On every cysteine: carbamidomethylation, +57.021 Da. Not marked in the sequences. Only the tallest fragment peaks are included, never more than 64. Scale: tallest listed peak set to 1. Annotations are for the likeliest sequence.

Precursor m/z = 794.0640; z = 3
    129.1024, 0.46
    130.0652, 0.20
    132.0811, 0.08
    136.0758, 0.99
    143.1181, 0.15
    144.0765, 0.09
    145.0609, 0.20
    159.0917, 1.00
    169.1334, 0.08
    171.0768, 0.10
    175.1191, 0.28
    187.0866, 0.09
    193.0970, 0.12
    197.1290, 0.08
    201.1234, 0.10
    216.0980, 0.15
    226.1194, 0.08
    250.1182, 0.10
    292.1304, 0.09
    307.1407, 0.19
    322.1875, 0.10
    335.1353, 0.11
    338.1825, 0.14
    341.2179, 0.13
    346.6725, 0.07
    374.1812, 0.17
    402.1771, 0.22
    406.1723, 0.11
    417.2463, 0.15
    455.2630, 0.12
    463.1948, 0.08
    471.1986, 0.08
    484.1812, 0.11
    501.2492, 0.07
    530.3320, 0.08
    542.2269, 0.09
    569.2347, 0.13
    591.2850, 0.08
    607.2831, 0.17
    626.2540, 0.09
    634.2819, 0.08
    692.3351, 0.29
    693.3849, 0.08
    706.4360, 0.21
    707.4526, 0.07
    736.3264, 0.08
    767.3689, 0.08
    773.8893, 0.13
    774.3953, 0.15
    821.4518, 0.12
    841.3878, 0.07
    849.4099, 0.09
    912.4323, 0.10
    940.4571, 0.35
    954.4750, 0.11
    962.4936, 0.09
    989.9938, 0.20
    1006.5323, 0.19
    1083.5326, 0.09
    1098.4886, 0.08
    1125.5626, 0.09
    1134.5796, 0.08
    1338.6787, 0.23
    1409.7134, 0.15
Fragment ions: 159.0917 imm(W), 136.0758 imm(Y), 940.4571 y16 2+, 175.1191 y1, 1338.6787 y11, 402.1771 b4, 145.0609 b2, 989.9938 y17 2+, 1006.5323 y8, 374.1812 a4, 1409.7134 y12, 774.3953 y13 2+ 13C, 216.0980 b3, 417.2463 y3, 773.8893 y13 2+, 821.4518 y6, 292.1304 internal-QY, 530.3320 y4, 471.1986 internal-GFEH, 501.2492 b5
Best hit: SGAWVGFEHAGFQGQQYILER - 0.99
Modified residues: none; Formula: C109H154N30O31; Mass error: +12.8 ppm; Matched intensity: 49%; Bonds covered: 12 of 20; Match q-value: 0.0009; Protein match: Beta-crystallin A4 (CRYBA4, P53673); Protein positions: 51-71; Species: Homo sapiens; Observed mass: 2379.170 Da

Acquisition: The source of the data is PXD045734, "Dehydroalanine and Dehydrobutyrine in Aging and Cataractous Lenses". Sample organism: Homo sapiens. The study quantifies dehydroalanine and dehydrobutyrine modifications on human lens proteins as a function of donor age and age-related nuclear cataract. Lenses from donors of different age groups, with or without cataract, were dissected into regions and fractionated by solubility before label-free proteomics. Conditions of this sample: material: lens fiber cells; extract: urea-insoluble fraction; lens region: inner nucleus. Digestion: trypsin. For these measurements the instrument was Q Exactive and fragmentation was done by HCD.